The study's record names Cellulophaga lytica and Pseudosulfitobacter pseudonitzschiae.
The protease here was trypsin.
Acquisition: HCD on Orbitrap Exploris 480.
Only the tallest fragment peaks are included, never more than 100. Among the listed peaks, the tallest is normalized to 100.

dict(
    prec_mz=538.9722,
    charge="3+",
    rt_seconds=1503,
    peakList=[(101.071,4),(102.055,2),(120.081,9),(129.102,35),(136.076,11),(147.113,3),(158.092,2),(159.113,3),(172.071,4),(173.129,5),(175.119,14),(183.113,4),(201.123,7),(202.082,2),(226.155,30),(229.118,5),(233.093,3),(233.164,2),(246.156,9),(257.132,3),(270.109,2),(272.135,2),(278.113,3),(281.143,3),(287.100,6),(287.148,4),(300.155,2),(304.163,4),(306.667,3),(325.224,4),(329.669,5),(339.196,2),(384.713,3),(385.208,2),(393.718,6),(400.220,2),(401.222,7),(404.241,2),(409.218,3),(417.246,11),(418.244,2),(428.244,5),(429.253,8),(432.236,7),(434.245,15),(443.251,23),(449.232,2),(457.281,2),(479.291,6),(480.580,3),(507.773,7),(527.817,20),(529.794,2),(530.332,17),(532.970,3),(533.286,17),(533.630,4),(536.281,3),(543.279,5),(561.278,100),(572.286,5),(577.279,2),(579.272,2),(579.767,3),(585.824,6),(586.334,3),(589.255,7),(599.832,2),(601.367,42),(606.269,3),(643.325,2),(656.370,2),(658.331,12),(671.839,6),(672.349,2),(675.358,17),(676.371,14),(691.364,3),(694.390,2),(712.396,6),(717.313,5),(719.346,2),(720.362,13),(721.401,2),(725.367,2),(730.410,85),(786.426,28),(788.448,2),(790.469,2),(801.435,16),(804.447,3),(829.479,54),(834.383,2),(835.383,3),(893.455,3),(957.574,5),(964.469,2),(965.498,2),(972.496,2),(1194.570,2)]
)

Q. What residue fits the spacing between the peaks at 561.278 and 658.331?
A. The gap is 97.053, which matches proline (P), residue mass 97.053.

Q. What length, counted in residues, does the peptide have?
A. It has 14 residues.

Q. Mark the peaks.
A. 175.12 = y_1, 304.16 = y_2, 417.25 = y_3, 530.33 = y_4, 601.37 = y_5, 730.41 = y_6, 829.48 = y_7, 957.57 = y_8, 479.29 = y_8++, 527.82 = y_9++, 432.24 = b_4, 561.28 = b_5, 281.14 = b_5++, 658.33 = b_6, 329.67 = b_6++, 786.43 = b_7, 393.72 = b_7++, 443.25 = b_8++, 507.77 = b_9++, 599.83 = b_11++, 656.37 = b_12++, 158.09 = y_1-NH3, 400.22 = y_3-NH3, 712.40 = y_6-H2O, 287.15 = b_2-NH3, 272.14 = b_5-H2O++, 384.71 = b_7-H2O++, 434.25 = b_8-H2O++, 404.24 = a_4, 533.29 = a_5, 532.97 = parent-H2O+++, 201.12 = internal-VE-CO, 226.16 = internal-PK, 229.12 = internal-VE, 300.16 = internal-VEA, 325.22 = internal-PKV, 102.06 = imm. E, 120.08 = imm. F

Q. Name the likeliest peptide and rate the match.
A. FRGAEPKVEALLER
Certainty: very high
Other possibilities: none

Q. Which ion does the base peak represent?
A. The ion b_5 accounts for m/z 561.278: the first 5 residues (FRGAE), charge 1+.